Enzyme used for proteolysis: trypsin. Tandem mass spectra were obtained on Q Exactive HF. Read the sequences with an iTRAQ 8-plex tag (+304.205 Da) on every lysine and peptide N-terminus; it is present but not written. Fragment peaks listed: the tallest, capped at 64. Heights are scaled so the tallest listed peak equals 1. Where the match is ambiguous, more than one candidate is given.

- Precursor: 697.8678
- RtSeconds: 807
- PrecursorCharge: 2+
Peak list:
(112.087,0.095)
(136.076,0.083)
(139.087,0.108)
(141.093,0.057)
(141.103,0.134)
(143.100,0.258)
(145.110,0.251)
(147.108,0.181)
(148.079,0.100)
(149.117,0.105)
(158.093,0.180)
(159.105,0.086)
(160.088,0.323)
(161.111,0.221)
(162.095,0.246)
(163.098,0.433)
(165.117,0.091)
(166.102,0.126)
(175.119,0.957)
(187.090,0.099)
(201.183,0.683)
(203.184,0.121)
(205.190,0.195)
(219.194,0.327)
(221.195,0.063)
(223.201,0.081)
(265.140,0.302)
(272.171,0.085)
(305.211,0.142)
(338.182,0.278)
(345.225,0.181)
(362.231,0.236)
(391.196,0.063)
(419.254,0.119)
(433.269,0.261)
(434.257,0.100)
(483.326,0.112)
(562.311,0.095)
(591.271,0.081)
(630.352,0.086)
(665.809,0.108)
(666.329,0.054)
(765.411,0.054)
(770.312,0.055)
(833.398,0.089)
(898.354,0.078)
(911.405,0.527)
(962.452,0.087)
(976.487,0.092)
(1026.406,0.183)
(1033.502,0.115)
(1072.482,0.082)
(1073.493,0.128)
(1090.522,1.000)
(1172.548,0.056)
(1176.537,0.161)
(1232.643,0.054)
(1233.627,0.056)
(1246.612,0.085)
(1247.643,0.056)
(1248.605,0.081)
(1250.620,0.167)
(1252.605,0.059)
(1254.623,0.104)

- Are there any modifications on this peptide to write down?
  Modifications to report: none.

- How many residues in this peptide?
  It contains 10 residues.

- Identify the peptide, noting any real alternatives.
  GGPNYQEGLR
Chance of being right: 99%

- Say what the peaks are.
  175.119: y1, 345.225: y3, 976.487: y8, 1033.502: y9, 362.231: b1, 419.254: b2, 630.352: b4, 158.093: y1-NH3, 1090.522: b8-NH3, 112.087: imm R-NH3, 136.076: imm Y, 305.211: cleaved tag